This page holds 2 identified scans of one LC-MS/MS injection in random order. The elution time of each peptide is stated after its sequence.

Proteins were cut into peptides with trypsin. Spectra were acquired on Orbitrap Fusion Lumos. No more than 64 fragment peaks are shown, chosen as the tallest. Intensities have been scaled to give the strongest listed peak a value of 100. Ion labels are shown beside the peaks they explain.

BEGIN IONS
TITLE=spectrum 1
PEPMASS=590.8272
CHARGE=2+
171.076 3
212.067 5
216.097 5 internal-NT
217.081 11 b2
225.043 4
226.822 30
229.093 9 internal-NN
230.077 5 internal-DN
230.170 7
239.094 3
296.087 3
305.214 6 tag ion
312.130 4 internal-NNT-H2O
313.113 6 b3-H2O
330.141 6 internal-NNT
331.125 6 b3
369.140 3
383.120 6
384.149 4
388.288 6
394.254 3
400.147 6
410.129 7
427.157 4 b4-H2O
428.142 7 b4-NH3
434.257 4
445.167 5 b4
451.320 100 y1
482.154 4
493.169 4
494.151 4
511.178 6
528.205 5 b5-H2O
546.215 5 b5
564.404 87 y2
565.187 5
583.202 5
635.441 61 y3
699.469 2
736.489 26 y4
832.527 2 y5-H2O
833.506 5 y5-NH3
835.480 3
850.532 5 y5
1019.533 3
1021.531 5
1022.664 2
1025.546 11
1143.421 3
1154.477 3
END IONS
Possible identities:
- TDNNTALK(tmtpro)	0.99
Elution time: 32.3 minutes

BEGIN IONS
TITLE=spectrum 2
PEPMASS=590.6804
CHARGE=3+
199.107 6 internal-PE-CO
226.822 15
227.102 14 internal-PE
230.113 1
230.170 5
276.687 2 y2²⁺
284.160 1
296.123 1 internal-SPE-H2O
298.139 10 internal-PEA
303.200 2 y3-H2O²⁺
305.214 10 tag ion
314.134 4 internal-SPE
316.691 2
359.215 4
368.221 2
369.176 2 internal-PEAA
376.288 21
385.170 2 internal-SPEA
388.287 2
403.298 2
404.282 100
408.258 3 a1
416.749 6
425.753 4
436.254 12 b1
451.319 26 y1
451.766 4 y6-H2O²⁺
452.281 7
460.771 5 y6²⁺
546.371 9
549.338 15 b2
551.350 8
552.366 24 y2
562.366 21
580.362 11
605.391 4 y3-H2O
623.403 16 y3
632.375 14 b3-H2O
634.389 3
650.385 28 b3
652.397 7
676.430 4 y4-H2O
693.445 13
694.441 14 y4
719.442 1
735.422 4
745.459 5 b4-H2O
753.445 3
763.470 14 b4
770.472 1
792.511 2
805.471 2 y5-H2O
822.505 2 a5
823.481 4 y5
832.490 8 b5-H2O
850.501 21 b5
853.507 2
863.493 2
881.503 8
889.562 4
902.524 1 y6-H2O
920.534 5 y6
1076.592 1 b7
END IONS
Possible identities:
- (tmtpro)-MITISPEAATK(tmtpro)	0.99
Elution time: 69.1 minutes